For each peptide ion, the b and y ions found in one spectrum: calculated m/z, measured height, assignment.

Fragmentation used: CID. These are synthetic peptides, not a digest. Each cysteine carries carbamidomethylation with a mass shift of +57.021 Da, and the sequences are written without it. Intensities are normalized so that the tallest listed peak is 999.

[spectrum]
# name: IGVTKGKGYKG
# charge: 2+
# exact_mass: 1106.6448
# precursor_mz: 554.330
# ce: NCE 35
m/z        intensity  label
204.134    20         y2
270.181    20         b3
371.229    50         b4
419.743    60         y8(2+)
424.219    60         y4
469.277    80         y9(2+)
497.788    240        y10(2+)
499.324    30         b5
516.814    999        b10(2+)
609.336    220        y6
684.440    30         b7
737.430    50         y7
741.462    20         b8
838.478    120        y8
904.525    100        b9
994.568    20         y10

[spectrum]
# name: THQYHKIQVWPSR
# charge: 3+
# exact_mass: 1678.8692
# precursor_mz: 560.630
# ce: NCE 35
m/z        intensity  label
175.119    86         y1
239.114    419        b2
262.151    25         y2
273.145    25         y4(2+)
322.679    25         y5(2+)
334.151    25         b5(2+)
359.204    271        y3
367.172    148        b3
386.709    37         y6(2+)
398.198    173        b6(2+)
443.251    99         y7(2+)
454.741    321        b7(2+)
507.298    197        y8(2+)
518.770    123        b8(2+)
530.236    185        b4
545.283    419        y4
568.304    49         b9(2+)
575.828    234        y9(2+)
644.352    333        y5
657.359    358        y10(2+)
661.344    111        b10(2+)
667.295    136        b5
709.870    25         b11(2+)
721.389    999        y11(2+)
753.386    86         b12(2+)
772.410    296        y6
795.390    62         b6
885.494    173        y7
908.474    37         b7
1013.589   25         y8
1150.648   25         y9

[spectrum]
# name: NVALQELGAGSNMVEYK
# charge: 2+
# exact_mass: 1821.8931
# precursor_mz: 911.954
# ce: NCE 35
m/z        intensity  label
285.156    50         b3
310.176    120        y2
398.240    50         b4
439.219    190        y3
526.298    40         b5
538.287    110        y4
584.787    20         y11(2+)
655.341    140        b6
669.328    60         y5
713.338    20         y13(2+)
768.425    350        b7
769.880    130        y14(2+)
783.371    190        y6
805.398    90         y15(2+)
825.446    110        b8
870.403    210        y7
896.484    260        b9
927.424    749        y8
953.505    110        b10
998.461    340        y9
1040.537   90         b11
1055.483   999        y10
1154.580   30         b12
1168.567   340        y11
1285.620   100        b13
1297.609   240        y12
1384.689   260        b14
1425.668   180        y13
1513.732   190        b15
1538.752   60         y14
1609.789   50         y15
1676.795   100        b16

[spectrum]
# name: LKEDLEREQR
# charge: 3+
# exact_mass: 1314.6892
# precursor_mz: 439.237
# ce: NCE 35
m/z        intensity  label
242.186    40         b2
294.664    20         y4(2+)
303.178    30         y2
371.229    10         b3
415.728    170        y6(2+)
473.241    90         y7(2+)
486.256    20         b4
507.267    20         b8(2+)
537.762    999        y8(2+)
601.810    160        y9(2+)

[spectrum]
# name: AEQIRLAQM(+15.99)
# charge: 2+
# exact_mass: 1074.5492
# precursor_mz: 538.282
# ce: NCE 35
m/z        intensity  label
166.053    432        y1
201.087    81         b2
294.112    405        y2
329.146    162        b3
356.211    27         b6(2+)
365.149    189        y3
374.213    27         y6(2+)
391.730    54         b7(2+)
438.242    216        y7(2+)
442.230    270        b4
455.759    432        b8(2+)
478.233    297        y4
502.763    108        y8(2+)
598.331    270        b5
634.334    378        y5
711.415    243        b6
747.418    189        y6
782.452    837        b7
875.477    108        y7
910.510    999        b8

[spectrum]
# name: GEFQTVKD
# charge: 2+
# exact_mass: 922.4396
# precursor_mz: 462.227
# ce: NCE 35
m/z        intensity  label
134.045    70         y1
187.071    300        b2
262.140    649        y2
334.140    180        b3
361.208    150        y3
369.195    500        y6(2+)
395.708    420        b7(2+)
433.716    60         y7(2+)
563.246    70         b5
590.314    220        y5
662.314    999        b6
737.383    749        y6
790.409    280        b7

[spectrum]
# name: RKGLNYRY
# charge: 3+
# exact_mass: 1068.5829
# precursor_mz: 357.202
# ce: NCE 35
m/z        intensity  label
143.105    74         b2(2+)
182.081    74         y1
228.158    185        b4(2+)
285.203    148        b2
308.148    37         y4(2+)
338.182    370        y2
342.225    481        b3
444.762    185        b7(2+)
455.309    444        b4
457.248    37         y7(2+)
501.246    999        y3
615.289    370        y4

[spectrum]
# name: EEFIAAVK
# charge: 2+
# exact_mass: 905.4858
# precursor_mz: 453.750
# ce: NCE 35
m/z        intensity  label
147.113    50         y1
246.181    120        y2
259.092    30         b2
317.218    290        y3
324.708    100        y6(2+)
388.255    999        y4
389.229    110        y7(2+)
501.340    629        y5
648.408    120        y6